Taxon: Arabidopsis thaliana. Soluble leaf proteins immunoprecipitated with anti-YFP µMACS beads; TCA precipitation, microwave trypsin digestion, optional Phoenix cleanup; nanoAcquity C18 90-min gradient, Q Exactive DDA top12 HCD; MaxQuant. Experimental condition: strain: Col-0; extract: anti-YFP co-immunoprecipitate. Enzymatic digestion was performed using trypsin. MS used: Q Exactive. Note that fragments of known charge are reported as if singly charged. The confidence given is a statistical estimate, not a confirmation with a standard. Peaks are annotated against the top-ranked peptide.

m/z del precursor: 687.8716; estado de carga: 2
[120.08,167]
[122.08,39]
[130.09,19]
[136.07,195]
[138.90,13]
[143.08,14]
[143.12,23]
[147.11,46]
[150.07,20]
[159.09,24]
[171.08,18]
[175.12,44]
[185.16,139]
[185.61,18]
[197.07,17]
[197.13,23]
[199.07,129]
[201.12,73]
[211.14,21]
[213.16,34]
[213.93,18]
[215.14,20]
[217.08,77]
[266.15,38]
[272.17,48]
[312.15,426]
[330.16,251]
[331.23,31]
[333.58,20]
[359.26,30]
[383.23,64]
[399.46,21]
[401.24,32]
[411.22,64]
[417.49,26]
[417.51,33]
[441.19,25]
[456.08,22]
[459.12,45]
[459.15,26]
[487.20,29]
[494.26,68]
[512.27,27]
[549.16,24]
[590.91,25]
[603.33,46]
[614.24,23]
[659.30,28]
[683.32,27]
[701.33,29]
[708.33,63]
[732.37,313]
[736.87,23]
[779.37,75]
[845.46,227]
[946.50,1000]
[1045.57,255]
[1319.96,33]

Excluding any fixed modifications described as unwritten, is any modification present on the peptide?
No.

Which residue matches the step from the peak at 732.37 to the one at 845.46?
The residue matching the gap of 113.09 is leucine or isoleucine (L/I), residue mass 113.08.

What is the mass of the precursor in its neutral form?
Evaluating 2 × (m/z − 1.00728) gives 1373.729 Da.

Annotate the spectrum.
y1 (147.11), y3 (359.26), y5 (603.33), y6 (732.37), y7 (845.46), y8 (946.50), y9 (1045.57), b2 (217.08), b3 (330.16), y1-NH3 (130.09), b2-H2O (199.07), b3-H2O (312.15), b4-H2O (411.22), b5-H2O (512.27), internal-LV-CO (185.16), internal-TL-H2O (197.13), internal-SL (201.12), internal-LV (213.16), internal-TL (215.14), internal-SLVT (401.24), internal-LEED (487.20)

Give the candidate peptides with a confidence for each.
ESLVTLEEDLVK
Assignment confidence: confident